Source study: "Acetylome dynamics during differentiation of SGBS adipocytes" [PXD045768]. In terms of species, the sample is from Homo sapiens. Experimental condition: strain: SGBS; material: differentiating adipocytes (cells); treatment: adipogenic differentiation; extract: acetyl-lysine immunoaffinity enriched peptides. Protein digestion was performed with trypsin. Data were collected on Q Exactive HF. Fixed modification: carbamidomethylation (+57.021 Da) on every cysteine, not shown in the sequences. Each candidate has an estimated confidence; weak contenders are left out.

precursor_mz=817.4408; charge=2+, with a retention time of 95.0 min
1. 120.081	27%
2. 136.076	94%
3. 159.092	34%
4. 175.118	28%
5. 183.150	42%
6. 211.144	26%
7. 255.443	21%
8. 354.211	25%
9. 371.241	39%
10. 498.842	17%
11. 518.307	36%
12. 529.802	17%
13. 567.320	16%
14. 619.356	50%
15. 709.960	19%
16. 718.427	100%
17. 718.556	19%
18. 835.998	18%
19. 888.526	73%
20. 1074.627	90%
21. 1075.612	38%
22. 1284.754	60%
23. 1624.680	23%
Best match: EGYPLWK(+42.01)VTFPVR (confidence 99%)
Modifications: acetylation on K7; Molecular formula: C80H116N18O19; Error: +0.4 ppm; Matched intensity: 79%; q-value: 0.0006; Protein match: Purine nucleoside phosphorylase (PNP, P00491); Location: 89-101; Species: Homo sapiens; Cleavage: one end was not made by the enzyme; Order not shown by the fragments: E1-Y3, P4-L5, P11-V12
Labelled peaks: y6 = 718.427 | immonium Y = 136.076 | y8 = 1074.627 | y7 = 888.526 | y10 = 1284.754 | y5 = 619.356 | int. PL-CO = 183.150 | y3 = 371.241 | y4 = 518.307 | immonium W = 159.092 | y1 = 175.118 | immonium F = 120.081 | int. PL = 211.144 | y3-NH3 = 354.211